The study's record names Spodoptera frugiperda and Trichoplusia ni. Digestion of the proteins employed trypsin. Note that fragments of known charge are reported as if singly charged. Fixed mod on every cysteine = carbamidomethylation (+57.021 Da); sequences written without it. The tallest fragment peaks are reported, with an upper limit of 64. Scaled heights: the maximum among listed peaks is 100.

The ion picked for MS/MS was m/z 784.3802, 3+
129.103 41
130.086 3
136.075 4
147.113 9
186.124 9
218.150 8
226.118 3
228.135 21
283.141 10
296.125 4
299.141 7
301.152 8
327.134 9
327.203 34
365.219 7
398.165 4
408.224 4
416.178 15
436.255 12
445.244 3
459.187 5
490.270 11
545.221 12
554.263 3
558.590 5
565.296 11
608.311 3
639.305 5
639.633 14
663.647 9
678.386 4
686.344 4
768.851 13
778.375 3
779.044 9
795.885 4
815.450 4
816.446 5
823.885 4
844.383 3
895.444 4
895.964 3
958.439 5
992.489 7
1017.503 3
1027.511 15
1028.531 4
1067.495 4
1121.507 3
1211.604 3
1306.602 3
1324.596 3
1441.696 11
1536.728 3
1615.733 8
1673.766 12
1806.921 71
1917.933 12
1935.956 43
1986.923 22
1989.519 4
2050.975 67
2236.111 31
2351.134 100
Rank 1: N(+0.98)GKDEPARPSSPSPDHIEAFAK (prob. 0.95)
Formula: C101H155N29O36; Theoretical neutral mass: 2350.1190 Da; Mass error: -0.1 ppm; Cleavages seen: 13 of 21; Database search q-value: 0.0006; Protein match: Uncharacterized protein LOC113494674 (LOC113494674, A0A7E5VKN5); Precursor neutral mass: 2350.119 Da; Residues the ladder does not order: G2-K3, P6-S11, P12-S13, P14-D15
Identified fragments:
147.113 y1 +K
218.150 y2 +A
365.219 y3 +F
436.255 y4 +A
565.296 y5 +E
678.386 y6 +I
815.450 y7 +H
408.224 y7^2
1027.511 y9 +PD
1211.604 y11 +PS
1806.921 y17
1935.956 y18 +E
2050.975 y19 +D
2236.111 y21 +GK
301.152 b3 +N(+0.98)GK
416.178 b4 +D
545.221 b5 +E
1324.596 b13
768.851 b15^2 +PD
1673.766 b16 +H
958.439 b18^2 +IE
1986.923 b19 +A
1067.495 b20^2 +F
129.103 y1-H2O
130.086 y1-NH3
895.444 y17-NH3^2
1917.933 y18-H2O
283.141 b3-H2O
398.165 b4-H2O
1306.602 b13-H2O
778.375 precursor-H2O^3
2351.134 precursor
186.124 GK internal